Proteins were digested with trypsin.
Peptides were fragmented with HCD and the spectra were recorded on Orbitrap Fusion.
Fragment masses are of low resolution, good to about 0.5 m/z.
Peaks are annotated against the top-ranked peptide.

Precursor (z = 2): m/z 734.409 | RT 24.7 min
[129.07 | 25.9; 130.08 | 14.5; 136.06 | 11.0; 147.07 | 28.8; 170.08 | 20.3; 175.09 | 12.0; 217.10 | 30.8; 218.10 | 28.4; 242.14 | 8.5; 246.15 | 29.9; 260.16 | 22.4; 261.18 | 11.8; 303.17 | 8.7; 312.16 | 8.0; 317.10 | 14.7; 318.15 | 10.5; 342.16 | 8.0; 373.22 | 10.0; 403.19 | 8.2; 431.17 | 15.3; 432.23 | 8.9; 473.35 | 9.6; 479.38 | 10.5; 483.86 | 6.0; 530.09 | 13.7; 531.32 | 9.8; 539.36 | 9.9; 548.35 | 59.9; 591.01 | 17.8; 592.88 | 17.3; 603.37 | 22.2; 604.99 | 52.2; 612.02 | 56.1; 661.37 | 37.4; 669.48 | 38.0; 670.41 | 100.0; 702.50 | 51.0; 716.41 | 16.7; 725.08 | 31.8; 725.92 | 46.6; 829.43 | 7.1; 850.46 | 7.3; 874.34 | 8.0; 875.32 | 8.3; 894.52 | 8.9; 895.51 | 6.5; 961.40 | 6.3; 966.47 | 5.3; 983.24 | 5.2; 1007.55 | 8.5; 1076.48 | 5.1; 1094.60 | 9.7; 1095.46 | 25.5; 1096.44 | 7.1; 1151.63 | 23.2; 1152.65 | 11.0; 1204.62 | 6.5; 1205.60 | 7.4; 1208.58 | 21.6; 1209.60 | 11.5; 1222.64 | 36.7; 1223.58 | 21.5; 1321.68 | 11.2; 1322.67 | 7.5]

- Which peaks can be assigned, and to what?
  129.07 is y1-H2O, 147.07 is y1, 242.14 is y2-H2O, 246.15 is b2, 260.16 is y2, 317.10 is b3, 373.22 is y3, 483.86 is b9^2, 604.99 is b11^2, 612.02 is y11^2, 661.37 is b12^2, 725.08 is p-H2O^2, 829.43 is b8, 894.52 is y7, 895.51 is y7+i, 966.47 is b9, 1007.55 is y8, 1076.48 is y9-H2O, 1094.60 is y9, 1095.46 is b10, 1096.44 is b10+i, 1151.63 is y10, 1152.65 is y10+i, 1204.62 is y11-H2O, 1205.60 is y11-NH3, 1208.58 is b11, 1209.60 is b11+i, 1222.64 is y11, 1223.58 is y11+i, 1321.68 is b12, 1322.67 is b12+i

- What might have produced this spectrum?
  NMAGSLVRHEIIK (99%)

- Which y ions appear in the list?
  y1, y2, y3, y7, y8, y9, y10 and y11.

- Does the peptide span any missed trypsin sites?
  missed=1; after R8.

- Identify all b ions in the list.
  b2, b3, b8, b9, b10, b11 and b12.